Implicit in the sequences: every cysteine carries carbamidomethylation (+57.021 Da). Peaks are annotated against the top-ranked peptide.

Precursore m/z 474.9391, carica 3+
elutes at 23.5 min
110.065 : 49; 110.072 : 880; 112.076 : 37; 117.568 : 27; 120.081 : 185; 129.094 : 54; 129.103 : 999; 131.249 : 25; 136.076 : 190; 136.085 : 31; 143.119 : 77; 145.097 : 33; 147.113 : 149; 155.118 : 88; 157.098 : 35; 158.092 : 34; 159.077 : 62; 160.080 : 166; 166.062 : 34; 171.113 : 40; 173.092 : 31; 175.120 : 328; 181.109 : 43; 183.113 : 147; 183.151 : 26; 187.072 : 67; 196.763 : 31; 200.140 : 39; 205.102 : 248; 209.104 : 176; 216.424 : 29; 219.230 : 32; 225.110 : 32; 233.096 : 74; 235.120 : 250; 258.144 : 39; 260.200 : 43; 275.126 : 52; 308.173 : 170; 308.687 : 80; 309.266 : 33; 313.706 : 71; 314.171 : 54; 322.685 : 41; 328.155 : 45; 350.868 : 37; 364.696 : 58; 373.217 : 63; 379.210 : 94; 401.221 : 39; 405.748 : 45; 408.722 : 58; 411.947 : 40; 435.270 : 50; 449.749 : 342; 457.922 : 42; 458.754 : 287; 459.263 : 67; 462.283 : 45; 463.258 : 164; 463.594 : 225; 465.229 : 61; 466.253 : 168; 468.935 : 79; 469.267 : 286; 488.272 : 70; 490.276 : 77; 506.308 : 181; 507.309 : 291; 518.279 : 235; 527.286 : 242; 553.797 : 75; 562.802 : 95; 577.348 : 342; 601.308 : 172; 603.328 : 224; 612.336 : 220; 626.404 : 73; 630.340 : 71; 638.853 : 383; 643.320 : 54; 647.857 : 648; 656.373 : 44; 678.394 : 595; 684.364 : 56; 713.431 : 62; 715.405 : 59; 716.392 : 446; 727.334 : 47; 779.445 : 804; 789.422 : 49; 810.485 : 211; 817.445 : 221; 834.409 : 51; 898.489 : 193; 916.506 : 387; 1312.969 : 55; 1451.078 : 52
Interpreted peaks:
| m/z | ion |
|---|---|
| 175.120 | y1 +R |
| 435.270 | y3 +FI |
| 506.308 | y4 +A |
| 577.348 | y5 +A |
| 678.394 | y6 +T |
| 779.445 | y7 +T |
| 916.506 | y8 +H |
| 458.754 | y8++ |
| 527.286 | y9++ +H |
| 562.802 | y10++ +A |
| 612.336 | y11++ +V |
| 647.857 | y12++ +A |
| 200.140 | b2 +KA |
| 507.309 | b5 +VAH |
| 322.685 | b6++ +H |
| 158.092 | y1-NH3 |
| 898.489 | y8-H2O |
| 449.749 | y8-H2O++ |
| 518.279 | y9-H2O++ |
| 553.797 | y10-H2O++ |
| 603.328 | y11-H2O++ |
| 638.853 | y12-H2O++ |
| 183.113 | b2-NH3 |
| 490.276 | b5-NH3 |
| 314.171 | b6-NH3++ |
| 364.696 | b7-NH3++ |
| 468.935 | p-H2O+++ |
| 469.267 | p-NH3+++ |
| 143.119 | internal AV-CO |
| 145.097 | internal TA-CO |
| 171.113 | internal AV |
| 173.092 | internal TA |
| 181.109 | internal AH-CO |
| 209.104 | internal AH |
| 275.126 | internal HH |
| 308.173 | internal VAH |
| 379.210 | internal AVAH |
| 110.072 | immonium H |
| 120.081 | immonium F |
Best match: KAVAHHTTAAFIR 99%
Formula: C64H103N21O16 | Calculated monoisotopic mass: 1421.7892 Da | From protein: 26S proteasome regulatory subunit 6B (PSMC4, P43686) | Protein positions: 217-229 | Taxon: Homo sapiens | Precursor neutral mass: 1421.795 Da

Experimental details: Sample origin: Homo sapiens. Which fragmentation method? HCD.